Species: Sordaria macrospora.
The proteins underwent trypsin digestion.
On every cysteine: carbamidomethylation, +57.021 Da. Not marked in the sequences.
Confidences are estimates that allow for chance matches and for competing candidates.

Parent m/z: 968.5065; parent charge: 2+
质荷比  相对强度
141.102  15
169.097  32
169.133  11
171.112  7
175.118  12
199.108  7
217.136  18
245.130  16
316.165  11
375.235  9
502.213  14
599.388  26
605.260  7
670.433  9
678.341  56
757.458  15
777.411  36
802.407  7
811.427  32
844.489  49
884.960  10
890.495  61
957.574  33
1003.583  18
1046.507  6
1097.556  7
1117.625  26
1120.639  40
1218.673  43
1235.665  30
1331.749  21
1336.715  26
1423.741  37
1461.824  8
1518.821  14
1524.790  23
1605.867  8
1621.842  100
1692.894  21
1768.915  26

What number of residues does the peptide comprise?
Number of residues: 18.

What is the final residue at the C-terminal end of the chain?
R (arginine).

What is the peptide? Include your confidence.
LMSSGELTNILVSTDVTR 99%

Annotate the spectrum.
175.118 [y1], 375.235 [y3], 678.341 [y6], 777.411 [y7], 890.495 [y8], 1003.583 [y9], 1117.625 [y10], 1218.673 [y11], 1331.749 [y12], 245.130 [b2], 605.260 [b6], 1046.507 [b10], 217.136 [a2]